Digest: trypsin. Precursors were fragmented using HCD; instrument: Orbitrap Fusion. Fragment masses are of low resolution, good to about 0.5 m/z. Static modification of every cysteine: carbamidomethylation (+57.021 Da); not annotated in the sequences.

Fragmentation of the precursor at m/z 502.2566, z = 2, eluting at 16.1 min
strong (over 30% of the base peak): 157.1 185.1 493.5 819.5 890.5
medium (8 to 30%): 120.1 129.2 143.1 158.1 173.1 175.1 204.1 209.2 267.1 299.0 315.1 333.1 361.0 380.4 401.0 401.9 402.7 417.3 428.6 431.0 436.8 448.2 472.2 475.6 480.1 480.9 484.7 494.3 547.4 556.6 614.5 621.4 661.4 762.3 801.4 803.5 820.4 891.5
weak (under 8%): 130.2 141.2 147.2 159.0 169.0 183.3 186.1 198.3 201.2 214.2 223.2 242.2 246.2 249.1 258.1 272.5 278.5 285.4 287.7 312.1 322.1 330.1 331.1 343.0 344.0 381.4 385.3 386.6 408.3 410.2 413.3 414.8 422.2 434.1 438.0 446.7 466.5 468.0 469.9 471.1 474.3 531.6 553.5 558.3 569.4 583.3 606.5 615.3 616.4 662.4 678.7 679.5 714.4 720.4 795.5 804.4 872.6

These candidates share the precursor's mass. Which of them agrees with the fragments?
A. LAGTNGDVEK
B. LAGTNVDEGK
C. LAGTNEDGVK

B, which is LAGTNVDEGK.

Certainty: 99%
Fragment ions:
129.2 → y1-H2O
147.2 → y1
157.1 → a2
185.1 → b2
204.1 → y2
214.2 → a3
242.2 → b3
315.1 → y3-H2O or a4
333.1 → y3
448.2 → y4
493.5 → precursor-H2O^2+
547.4 → y5
661.4 → y6
662.4 → y6 M+1
762.3 → y7
801.4 → y8-H2O
819.5 → y8
820.4 → y8 M+1
890.5 → y9
891.5 → y9 M+1